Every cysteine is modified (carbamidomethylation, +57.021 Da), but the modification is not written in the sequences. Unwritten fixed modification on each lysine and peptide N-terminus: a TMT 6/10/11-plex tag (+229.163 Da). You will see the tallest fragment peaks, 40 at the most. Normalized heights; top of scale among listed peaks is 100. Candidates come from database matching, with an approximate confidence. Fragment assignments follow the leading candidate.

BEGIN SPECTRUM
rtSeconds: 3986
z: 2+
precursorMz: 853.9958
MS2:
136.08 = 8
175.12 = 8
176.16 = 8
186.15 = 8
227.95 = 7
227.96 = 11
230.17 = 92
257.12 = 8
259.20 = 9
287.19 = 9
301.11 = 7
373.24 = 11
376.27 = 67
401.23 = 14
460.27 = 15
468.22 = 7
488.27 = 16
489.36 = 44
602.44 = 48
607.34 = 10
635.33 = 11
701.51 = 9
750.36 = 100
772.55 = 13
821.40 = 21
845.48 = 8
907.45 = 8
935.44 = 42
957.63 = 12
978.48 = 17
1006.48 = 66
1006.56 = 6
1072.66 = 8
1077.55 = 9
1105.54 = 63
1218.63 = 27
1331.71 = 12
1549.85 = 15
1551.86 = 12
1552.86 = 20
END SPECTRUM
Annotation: b5 750.36 | cleaved tag 230.17 | y1 376.27 | b8 1006.48 | b9 1105.54 | y3 602.44 | y2 489.36 | b7 935.44 | b10 1218.63 | b6 821.40 | a8 978.48 | b3 488.27 | a3 460.27 | b2 401.23 | y5 772.55 | y7 957.63 | b11 1331.71 | b4 635.33 | a2 373.24 | a4 607.34 | b1 287.19 | y4 701.51 | a1 259.20 | a9 1077.55 | a7 907.45 | parent-NH3++ 845.48 | int(ANA) 257.12 | y8 1072.66 | int(DAN) 301.11
Top hit: GNSFDANAVILK
Probability correct: 0.99
Mods: only the fixed ones
Molecular formula: C71[13C]8H129N17[15N]2O22
Error: +0.1 ppm
Cleavages seen: 11 of 11
Neutral mass: 1705.977 Da
Stretches of unproven order: none

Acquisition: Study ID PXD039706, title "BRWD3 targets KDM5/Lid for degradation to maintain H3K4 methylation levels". Taxon: Drosophila melanogaster. Conditions of this sample: material: embryos; time: 18-24 h after egg laying; extract: anti-HA immunoprecipitation; mixed conditions: BRWD3-HA IP and Oregon-R control IP, 3 replicates each. Cleavage enzyme: trypsin. Instrument: Orbitrap Fusion (fragmentation by HCD).